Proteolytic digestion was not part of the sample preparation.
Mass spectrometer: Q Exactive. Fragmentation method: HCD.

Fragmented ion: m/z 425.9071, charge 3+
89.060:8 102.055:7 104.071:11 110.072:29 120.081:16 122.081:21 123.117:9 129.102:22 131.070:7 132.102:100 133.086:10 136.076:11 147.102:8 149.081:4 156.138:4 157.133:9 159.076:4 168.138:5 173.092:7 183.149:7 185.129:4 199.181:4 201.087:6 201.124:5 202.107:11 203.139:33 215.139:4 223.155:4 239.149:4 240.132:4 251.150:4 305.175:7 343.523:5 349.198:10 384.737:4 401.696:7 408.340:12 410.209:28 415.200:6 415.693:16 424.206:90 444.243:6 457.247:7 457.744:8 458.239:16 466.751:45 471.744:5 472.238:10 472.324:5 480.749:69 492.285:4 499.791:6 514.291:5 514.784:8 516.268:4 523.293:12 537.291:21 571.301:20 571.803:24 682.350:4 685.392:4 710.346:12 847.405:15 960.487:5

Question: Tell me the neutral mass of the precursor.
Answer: The value is 1274.699 Da, the product of (m/z − 1.00728) and 3.

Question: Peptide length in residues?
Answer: Residues: 11.

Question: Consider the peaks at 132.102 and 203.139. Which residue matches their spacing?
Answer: The residue matching the gap of 71.037 is alanine (A), residue mass 71.037.

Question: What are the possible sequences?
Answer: KESDHIHIIAL, 99%

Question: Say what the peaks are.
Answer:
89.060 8 ?
102.055 7 imm E
104.071 11 ?
110.072 29 imm H
120.081 16 ?
122.081 21 ?
123.117 9 ?
129.102 22 ?
131.070 7 ?
132.102 100 y1
133.086 10 ?
136.076 11 ?
147.102 8 ?
149.081 4 ?
156.138 4 ?
157.133 9 ?
159.076 4 ?
168.138 5 ?
173.092 7 b3++
183.149 7 ?
185.129 4 y2-H2O
199.181 4 ?
201.087 6 ?
201.124 5 ?
202.107 11 ?
203.139 33 y2
215.139 4 ?
223.155 4 int HI-CO
239.149 4 ?
240.132 4 b2-H2O
251.150 4 int HI
305.175 7 ?
343.523 5 ?
349.198 10 ?
384.737 4 ?
401.696 7 ?
408.340 12 ?
410.209 28 ?
415.200 6 b7-H2O++
415.693 16 b7-NH3++
424.206 90 b7++
444.243 6 ?
457.247 7 ?
457.744 8 ?
458.239 16 ?
466.751 45 ?
471.744 5 b8-H2O++
472.238 10 b8-NH3++
472.324 5 ?
480.749 69 b8++
492.285 4 ?
499.791 6 ?
514.291 5 ?
514.784 8 ?
516.268 4 ?
523.293 12 ?
537.291 21 b9++
571.301 20 ?
571.803 24 ?
682.350 4 a6
685.392 4 ?
710.346 12 b6
847.405 15 b7
960.487 5 b8

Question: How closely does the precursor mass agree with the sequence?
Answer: theoretical_mz=425.9067; error=+0.9 ppm.

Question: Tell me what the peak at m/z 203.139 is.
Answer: m/z 203.139 is due to y2, that is, the last 2 residues (AL), charge 1+.

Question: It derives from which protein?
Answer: Ubiquitin thioesterase OTUB1 (OTUB1, Q96FW1), residues 213 to 223.